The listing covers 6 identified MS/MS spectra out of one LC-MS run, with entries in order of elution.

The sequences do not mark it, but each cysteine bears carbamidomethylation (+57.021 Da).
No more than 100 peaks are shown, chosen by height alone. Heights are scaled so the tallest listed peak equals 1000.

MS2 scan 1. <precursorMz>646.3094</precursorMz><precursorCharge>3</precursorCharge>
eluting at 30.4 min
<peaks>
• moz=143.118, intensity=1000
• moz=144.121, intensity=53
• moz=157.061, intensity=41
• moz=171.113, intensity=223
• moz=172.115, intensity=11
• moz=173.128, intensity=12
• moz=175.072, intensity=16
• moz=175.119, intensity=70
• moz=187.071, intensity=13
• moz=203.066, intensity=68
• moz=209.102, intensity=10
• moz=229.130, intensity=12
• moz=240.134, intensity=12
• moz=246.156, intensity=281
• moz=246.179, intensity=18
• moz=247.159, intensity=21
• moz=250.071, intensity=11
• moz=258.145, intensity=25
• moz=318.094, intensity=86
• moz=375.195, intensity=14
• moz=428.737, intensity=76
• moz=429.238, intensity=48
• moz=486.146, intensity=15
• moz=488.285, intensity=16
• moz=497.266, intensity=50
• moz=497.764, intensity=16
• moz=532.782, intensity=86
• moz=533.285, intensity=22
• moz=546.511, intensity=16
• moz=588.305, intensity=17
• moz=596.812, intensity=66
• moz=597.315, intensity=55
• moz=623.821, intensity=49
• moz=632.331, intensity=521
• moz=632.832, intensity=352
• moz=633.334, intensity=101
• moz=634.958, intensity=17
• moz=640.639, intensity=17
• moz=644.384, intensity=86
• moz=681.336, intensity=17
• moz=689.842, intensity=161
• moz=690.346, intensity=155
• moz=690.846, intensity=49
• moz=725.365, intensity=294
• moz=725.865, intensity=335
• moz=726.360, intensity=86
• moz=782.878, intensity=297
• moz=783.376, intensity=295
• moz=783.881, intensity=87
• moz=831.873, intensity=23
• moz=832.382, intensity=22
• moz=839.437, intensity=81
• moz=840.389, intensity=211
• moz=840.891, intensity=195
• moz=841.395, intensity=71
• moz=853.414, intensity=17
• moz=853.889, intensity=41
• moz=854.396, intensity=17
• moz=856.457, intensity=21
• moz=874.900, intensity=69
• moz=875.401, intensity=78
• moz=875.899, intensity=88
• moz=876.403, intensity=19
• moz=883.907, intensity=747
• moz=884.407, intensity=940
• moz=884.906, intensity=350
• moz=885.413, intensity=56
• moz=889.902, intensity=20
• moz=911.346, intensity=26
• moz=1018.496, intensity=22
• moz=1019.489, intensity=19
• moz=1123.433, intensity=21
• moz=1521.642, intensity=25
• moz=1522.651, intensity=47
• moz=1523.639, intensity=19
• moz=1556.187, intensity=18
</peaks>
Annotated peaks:
143.118 → a2
884.407 → y16^2 iso1
883.907 → y16^2
632.331 → y11^2
632.832 → y11^2 iso1
884.906 → y16^2 iso2
725.865 → y13^2 iso1
782.878 → y14^2
783.376 → y14^2 iso1
725.365 → y13^2
246.156 → y2
171.113 → b2
840.389 → y15^2
840.891 → y15^2 iso1
689.842 → y12^2
690.346 → y12^2 iso1
633.334 → y11^2 iso2
875.899 → y16-18^2 iso2
783.881 → y14^2 iso2
532.782 → y9^2
726.360 → y13^2 iso2
318.094 → SDD internal
644.384 → y5
839.437 → y7-17
875.401 → y16-18^2 iso1
428.737 → y7^2
841.395 → y15^2 iso2
175.119 → y1
874.900 → y16-18^2
203.066 → SD internal
596.812 → y10^2
885.413 → y16^2 iso3
597.315 → y10^2 iso1
144.121 → a2 iso1
497.266 → y8^2
623.821 → y11-17^2
690.846 → y12^2 iso2
429.238 → y7^2 iso1
258.145 → b3
831.873 → y15-17^2
533.285 → y9^2 iso1
832.382 → y15-17^2 iso1
856.457 → y7
247.159 → y2 iso1
876.403 → y16-18^2 iso3
640.639 → parent-17^3
681.336 → y12-17^2
588.305 → y10-17^2
488.285 → y4
497.764 → y8^2 iso1
175.072 → SD-28 internal
375.195 → y3
187.071 → DA internal
229.130 → y2-17
240.134 → b3-18
172.115 → b2 iso1
209.102 → AH internal
Sequences that fit:
1. GISDDADAQAHPDRLEAR [confident]

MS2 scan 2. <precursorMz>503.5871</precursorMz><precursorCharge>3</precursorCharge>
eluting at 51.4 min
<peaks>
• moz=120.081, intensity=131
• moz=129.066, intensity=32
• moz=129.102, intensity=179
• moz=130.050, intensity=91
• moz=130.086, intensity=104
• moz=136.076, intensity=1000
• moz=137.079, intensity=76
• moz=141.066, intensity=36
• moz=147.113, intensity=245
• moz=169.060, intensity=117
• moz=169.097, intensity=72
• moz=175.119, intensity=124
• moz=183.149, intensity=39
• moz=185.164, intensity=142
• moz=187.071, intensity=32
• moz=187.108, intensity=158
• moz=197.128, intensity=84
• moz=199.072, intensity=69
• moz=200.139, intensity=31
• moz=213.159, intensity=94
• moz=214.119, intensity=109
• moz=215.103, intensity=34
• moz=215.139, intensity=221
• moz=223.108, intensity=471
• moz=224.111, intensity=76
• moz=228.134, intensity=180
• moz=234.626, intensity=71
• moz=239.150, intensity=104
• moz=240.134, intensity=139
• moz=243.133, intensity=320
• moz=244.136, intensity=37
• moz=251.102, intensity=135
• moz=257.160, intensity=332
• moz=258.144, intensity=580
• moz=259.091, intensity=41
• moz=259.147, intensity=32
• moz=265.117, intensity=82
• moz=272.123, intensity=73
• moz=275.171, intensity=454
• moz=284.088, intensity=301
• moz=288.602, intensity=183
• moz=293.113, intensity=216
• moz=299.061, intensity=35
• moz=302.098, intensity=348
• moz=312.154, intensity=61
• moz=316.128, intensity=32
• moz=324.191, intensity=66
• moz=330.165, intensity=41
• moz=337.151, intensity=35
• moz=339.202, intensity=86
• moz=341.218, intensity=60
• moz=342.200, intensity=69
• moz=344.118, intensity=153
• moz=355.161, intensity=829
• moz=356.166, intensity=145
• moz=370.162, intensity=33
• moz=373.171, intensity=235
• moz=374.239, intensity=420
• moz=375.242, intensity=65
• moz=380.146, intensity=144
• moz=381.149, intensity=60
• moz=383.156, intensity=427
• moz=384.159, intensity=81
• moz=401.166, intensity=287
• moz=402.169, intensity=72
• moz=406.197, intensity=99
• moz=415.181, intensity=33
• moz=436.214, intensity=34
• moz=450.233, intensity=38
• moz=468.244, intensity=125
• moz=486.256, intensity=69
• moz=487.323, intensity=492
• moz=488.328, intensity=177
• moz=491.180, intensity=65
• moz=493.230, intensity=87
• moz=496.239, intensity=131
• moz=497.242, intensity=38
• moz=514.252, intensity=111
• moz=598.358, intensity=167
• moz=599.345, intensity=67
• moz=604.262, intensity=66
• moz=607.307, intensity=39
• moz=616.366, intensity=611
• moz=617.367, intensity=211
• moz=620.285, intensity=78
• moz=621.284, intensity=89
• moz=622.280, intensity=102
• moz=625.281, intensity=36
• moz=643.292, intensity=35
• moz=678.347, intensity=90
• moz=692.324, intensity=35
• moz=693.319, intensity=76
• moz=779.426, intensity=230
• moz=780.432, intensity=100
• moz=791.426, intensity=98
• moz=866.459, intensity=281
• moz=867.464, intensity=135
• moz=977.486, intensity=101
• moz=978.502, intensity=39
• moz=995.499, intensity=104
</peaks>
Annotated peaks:
136.076 → immonium Y
616.366 → y5
258.144 → y2-17
487.323 → y4
223.108 → SY-28 internal
275.171 → y2
383.156 → b4-18
374.239 → y3
302.098 → b3
257.160 → y2-18
243.133 → IE internal
284.088 → b3-18
401.166 → b4
866.459 → y7
147.113 → y1
373.171 → a4
779.426 → y6
215.139 → IE-28 internal
293.113 → YE internal
617.367 → y5 iso1
228.134 → VQ internal
129.102 → y1-18
488.328 → y4 iso1
598.358 → y5-18
187.108 → DV-28 internal
380.146 → ESY internal
185.164 → VI-28 internal
867.464 → y7 iso1
251.102 → SY internal
496.239 → b5-18
169.060 → b2-18
514.252 → b5
995.499 → y8
130.086 → y1-17
977.486 → y8-18
780.432 → y6 iso1
406.197 → YEL internal
213.159 → VI internal
493.230 → IESY internal
265.117 → YE-28 internal
384.159 → b4-18 iso1
224.111 → SY-28 internal iso1
137.079 → immonium Y iso1
272.123 → GDV internal
402.169 → b4 iso1
486.256 → a5
342.200 → VIE internal
324.191 → VIE-18 internal
375.242 → y3 iso1
312.154 → IES-18 internal
381.149 → ESY internal iso1
341.218 → LVQ internal
330.165 → IES internal
978.502 → y8-18 iso1
497.242 → b5-18 iso1
244.136 → IE internal iso1
625.281 → b6-18
643.292 → b6
215.103 → DV internal
259.147 → y2-17 iso1
187.071 → b2
200.139 → VQ-28 internal
Sequences that fit:
1. EGDVIESYELVQK [confident]

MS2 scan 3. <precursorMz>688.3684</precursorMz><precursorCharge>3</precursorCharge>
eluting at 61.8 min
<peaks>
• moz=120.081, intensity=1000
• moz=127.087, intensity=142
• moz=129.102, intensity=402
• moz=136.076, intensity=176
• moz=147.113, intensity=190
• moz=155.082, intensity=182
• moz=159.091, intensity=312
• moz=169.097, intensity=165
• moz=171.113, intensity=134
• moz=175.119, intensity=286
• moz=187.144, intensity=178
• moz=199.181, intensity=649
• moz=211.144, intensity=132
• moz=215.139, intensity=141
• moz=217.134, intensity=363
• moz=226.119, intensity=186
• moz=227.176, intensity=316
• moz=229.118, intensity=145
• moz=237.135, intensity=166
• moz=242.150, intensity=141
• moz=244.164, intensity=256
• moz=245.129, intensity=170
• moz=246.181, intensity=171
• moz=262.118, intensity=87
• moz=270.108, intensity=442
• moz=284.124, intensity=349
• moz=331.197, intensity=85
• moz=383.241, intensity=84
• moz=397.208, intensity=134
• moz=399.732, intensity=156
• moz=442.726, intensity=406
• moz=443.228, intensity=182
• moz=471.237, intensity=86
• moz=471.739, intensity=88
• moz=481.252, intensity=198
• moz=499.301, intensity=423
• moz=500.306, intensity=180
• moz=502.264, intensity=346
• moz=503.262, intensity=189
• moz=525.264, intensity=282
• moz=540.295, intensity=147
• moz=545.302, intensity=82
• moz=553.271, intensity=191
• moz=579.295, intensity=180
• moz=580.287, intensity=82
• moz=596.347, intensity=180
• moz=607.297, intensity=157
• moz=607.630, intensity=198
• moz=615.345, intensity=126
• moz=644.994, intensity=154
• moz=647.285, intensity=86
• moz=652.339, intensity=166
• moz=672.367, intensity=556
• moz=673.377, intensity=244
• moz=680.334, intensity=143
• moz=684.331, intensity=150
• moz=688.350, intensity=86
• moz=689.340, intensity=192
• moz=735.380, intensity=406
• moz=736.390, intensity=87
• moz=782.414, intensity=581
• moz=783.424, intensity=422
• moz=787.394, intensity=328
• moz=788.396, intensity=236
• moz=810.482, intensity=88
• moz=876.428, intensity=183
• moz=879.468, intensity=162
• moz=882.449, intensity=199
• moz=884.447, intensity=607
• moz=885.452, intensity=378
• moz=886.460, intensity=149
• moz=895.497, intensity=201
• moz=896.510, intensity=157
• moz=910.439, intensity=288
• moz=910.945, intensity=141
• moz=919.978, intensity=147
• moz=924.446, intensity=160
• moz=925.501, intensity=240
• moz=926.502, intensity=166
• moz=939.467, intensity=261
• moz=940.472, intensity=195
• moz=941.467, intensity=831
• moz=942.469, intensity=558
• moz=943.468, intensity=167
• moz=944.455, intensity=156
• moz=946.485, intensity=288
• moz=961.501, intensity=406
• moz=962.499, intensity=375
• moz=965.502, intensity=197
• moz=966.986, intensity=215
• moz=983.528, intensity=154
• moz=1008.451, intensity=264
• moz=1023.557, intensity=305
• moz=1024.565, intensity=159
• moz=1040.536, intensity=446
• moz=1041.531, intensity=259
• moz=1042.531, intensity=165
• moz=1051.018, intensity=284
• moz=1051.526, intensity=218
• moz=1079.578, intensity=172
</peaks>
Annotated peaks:
941.467 → y10
884.447 → y9
782.414 → b7
942.469 → y10 iso1
672.367 → y7
1040.536 → y11
270.108 → GPD internal
499.301 → b4
783.424 → b7 iso1
442.726 → y9^2
129.102 → y1-18
885.452 → y9 iso1
284.124 → PAD internal
502.264 → y5
787.394 → y8
159.091 → immonium W
1023.557 → b9
525.264 → PADLQ internal
1041.531 → y11 iso1
244.164 → y2
673.377 → y7 iso1
788.396 → y8 iso1
895.497 → b8
147.113 → y1
503.262 → y5 iso1
443.228 → y9^2 iso1
500.306 → b4 iso1
943.468 → y10 iso2
1042.531 → y11 iso2
924.446 → y10-17
1024.565 → b9 iso1
896.510 → b8 iso1
886.460 → y9 iso2
397.208 → PADL internal
615.345 → y6
471.739 → y10^2 iso1
471.237 → y10^2
331.197 → y3
Sequences that fit:
1. KLAWPADLQVGPDGLGNSPK [confident]

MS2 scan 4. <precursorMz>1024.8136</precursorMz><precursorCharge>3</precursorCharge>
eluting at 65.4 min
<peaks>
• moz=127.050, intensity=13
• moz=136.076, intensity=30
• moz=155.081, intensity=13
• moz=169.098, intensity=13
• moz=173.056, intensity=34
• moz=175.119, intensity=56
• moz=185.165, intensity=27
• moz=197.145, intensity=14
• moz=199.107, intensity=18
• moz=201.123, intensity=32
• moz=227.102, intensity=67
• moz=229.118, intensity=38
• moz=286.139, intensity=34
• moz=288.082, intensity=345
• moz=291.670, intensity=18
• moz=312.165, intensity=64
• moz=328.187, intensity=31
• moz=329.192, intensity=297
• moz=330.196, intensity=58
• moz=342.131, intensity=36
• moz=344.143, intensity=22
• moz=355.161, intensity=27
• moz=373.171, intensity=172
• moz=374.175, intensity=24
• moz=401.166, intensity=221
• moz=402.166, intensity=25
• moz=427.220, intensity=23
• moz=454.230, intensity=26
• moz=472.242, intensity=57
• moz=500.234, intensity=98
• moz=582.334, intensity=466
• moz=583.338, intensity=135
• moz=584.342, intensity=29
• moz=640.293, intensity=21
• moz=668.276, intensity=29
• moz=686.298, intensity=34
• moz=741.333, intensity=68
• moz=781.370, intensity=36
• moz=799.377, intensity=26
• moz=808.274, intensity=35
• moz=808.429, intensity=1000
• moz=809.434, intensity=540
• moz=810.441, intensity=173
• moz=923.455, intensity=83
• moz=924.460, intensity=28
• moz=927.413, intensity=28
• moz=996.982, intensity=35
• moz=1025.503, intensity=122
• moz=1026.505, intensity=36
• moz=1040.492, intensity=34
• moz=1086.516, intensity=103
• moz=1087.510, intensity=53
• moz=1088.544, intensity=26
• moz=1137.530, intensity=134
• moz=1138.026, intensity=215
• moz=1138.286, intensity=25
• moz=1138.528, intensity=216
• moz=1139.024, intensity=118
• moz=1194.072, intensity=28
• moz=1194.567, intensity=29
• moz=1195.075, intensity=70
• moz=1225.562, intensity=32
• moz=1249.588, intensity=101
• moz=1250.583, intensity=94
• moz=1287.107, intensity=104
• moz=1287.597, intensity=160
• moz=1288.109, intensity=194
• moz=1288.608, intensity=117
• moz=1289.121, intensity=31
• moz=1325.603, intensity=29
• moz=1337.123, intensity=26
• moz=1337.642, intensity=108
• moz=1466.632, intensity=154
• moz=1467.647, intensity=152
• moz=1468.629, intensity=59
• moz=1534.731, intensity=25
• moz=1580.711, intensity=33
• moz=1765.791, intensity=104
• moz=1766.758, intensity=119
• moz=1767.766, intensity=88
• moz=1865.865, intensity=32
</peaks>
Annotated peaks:
808.429 → y8
809.434 → y8 iso1
582.334 → y6
288.082 → b3
329.192 → y3
401.166 → b4
1138.528 → y20^2 iso2
1138.026 → y20^2 iso1
1288.109 → y23^2 iso2
810.441 → y8 iso2
373.171 → a4
1287.597 → y23^2 iso1
583.338 → y6 iso1
1137.530 → y20^2
1139.024 → y20^2 iso3
1288.608 → y23^2 iso3
1287.107 → y23^2
1086.516 → y10
1249.588 → y11
500.234 → b5
1250.583 → y11 iso1
923.455 → y9
1195.075 → y21^2 iso2
741.333 → PADRWD internal
227.102 → PE internal
312.165 → y3-17
330.196 → y3 iso1
472.242 → a5
175.119 → y1
1087.510 → y10 iso1
229.118 → DL internal
781.370 → b8-18
342.131 → DPE internal
173.056 → b2
286.139 → VGE internal
686.298 → b7
201.123 → DL-28 internal
328.187 → DLV internal
136.076 → immonium Y
1194.567 → y21^2 iso1
584.342 → y6 iso2
924.460 → y9 iso1
1194.072 → y21^2
799.377 → b8
402.166 → b4 iso1
374.175 → a4 iso1
344.143 → DDL internal
291.670 → y6^2
199.107 → PE-28 internal
169.098 → PA internal
155.081 → PG internal
Sequences that fit:
1. GDDLVGEIPADRWDANVYYDPEPGVPGR [fairly confident]

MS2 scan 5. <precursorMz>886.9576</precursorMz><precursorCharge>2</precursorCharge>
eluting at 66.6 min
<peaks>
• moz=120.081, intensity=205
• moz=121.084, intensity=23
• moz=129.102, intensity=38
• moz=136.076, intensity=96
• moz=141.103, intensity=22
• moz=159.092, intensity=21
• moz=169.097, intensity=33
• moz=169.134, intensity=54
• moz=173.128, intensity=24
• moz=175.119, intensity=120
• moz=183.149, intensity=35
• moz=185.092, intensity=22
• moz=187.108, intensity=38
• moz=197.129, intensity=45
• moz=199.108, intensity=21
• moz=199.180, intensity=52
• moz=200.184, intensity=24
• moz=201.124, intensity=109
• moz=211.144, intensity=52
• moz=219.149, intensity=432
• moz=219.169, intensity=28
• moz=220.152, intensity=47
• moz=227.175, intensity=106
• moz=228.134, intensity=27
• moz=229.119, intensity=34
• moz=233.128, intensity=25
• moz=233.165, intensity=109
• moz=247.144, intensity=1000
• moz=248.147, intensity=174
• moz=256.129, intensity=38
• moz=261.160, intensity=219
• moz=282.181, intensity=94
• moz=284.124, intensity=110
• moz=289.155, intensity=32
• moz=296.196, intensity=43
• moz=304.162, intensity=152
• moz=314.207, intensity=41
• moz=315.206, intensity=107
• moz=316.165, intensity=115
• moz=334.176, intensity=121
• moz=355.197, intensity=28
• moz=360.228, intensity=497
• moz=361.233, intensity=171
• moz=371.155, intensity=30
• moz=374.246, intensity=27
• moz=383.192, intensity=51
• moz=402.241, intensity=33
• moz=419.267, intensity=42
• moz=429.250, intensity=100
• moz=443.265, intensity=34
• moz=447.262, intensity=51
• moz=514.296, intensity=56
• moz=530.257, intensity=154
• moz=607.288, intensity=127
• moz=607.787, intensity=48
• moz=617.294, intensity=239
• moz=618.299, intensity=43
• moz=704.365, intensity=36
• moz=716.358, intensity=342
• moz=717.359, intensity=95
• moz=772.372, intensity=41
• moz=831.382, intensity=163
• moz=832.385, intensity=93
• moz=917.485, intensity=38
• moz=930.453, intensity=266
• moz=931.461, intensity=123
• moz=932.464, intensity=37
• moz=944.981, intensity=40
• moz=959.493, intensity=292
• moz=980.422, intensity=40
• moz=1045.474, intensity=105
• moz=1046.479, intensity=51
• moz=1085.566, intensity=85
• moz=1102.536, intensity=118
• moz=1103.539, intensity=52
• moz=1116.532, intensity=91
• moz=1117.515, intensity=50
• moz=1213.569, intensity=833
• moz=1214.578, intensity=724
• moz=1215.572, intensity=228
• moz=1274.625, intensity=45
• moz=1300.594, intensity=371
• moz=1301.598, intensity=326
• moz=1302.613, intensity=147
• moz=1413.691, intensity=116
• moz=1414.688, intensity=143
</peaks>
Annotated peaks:
247.144 → b2
1213.569 → y11
1214.578 → y11 iso1
360.228 → b3
219.149 → a2
1300.594 → y12
716.358 → y6
1301.598 → y12 iso1
930.453 → y8
617.294 → y5
1215.572 → y11 iso2
261.160 → FL internal
120.081 → immonium F
248.147 → b2 iso1
361.233 → b3 iso1
831.382 → y7
530.257 → y4
304.162 → y2
1302.613 → y12 iso2
1414.688 → y13 iso1
607.288 → y11^2
931.461 → y8 iso1
175.119 → y1
1413.691 → y13
284.124 → PAD internal
233.165 → FL-28 internal
201.124 → LS internal
227.175 → LL internal
1045.474 → y9
717.359 → y6 iso1
832.385 → y7 iso1
199.180 → LL-28 internal
1046.479 → y9 iso1
383.192 → PADV internal
607.787 → y11^2 iso1
220.152 → a2 iso1
296.196 → LLS-18 internal
618.299 → y5 iso1
314.207 → LLS internal
256.129 → SPA internal
187.108 → VS internal
932.464 → y8 iso2
169.097 → PA internal
371.155 → SPAD internal
374.246 → FLL internal
173.128 → LS-28 internal
121.084 → immonium F iso1
185.092 → SP internal
141.103 → PA-28 internal
Sequences that fit:
1. VFLLSPADVDVSPEER [confident]

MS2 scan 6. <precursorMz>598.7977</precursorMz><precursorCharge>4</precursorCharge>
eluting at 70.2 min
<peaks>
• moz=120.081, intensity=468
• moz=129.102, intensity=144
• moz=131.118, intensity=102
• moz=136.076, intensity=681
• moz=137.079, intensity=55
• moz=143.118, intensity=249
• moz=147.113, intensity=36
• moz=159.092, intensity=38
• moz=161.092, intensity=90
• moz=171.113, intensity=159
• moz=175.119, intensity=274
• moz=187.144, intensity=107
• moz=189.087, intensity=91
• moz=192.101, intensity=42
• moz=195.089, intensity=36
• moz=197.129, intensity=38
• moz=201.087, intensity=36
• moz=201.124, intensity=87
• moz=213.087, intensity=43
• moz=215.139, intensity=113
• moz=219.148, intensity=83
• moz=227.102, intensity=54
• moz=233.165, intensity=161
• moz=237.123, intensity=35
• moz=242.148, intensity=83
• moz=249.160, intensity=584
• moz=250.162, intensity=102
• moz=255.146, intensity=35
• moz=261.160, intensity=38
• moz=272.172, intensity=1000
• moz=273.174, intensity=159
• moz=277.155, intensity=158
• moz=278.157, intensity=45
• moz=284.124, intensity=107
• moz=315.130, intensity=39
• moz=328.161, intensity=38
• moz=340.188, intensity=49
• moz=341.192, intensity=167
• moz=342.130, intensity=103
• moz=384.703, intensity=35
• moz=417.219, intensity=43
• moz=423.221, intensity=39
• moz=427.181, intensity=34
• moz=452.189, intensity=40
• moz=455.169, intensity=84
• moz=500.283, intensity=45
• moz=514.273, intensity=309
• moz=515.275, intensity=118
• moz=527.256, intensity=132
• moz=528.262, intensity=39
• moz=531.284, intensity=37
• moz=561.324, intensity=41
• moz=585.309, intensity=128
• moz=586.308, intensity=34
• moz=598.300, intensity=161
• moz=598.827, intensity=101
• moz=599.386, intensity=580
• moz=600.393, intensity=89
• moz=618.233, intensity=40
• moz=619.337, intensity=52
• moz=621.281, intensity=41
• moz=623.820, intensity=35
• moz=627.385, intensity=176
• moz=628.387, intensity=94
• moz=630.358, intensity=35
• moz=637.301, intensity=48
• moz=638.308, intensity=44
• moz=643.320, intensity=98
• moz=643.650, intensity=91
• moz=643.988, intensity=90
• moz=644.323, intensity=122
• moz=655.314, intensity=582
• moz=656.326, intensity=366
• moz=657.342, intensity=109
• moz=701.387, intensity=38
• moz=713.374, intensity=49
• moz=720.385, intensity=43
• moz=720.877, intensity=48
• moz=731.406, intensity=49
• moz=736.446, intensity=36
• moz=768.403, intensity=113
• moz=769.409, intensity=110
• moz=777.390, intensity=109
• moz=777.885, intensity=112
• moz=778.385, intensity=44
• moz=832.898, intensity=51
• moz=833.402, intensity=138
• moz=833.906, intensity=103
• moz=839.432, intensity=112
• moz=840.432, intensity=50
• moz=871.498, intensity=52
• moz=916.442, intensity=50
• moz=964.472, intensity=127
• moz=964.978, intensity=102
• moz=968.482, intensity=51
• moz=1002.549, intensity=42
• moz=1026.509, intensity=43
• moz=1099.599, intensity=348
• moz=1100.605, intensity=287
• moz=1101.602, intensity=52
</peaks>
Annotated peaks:
136.076 → immonium Y
249.160 → a2
655.314 → y7
120.081 → immonium F
656.326 → y7 iso1
341.192 → y3
277.155 → b2
129.102 → y1-18
527.256 → y5
964.472 → y18^2
644.323 → y18^3 iso3
768.403 → y8
777.885 → b13^2 iso1
839.432 → y9
769.409 → y8 iso1
777.390 → b13^2
342.130 → PED internal
964.978 → y18^2 iso1
250.162 → a2 iso1
643.320 → y18^3
643.650 → y18^3 iso1
643.988 → y18^3 iso2
242.148 → ALG internal
137.079 → immonium Y iso1
227.102 → y4-17^2
968.482 → y10
840.432 → y9 iso1
720.877 → y14^2 iso1
637.301 → y7-18
278.157 → b2 iso1
778.385 → b13^2 iso2
1026.509 → b19^2
720.385 → y14^2
618.233 → PEDFE internal
528.262 → y5 iso1
315.130 → GAGE internal
328.161 → y7^2
147.113 → y1
384.703 → y8^2
Sequences that fit:
1. LYTSPEDFEKTIEALGAGEHGK [confident]

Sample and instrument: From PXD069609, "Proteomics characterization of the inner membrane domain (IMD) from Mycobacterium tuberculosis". Sample source (organism): Mycobacterium tuberculosis TBR27. Membrane fractions pelleted, SDS-PAGE short run, in-gel trypsin digestion; nanoLC on C18 column, 150 min gradient, Q Exactive DDA, HCD. Experimental condition: material: inner membrane domain fraction; medium: Middlebrook 7H9 with OADC. Proteins were proteolysed with trypsin. Data acquired on Q Exactive.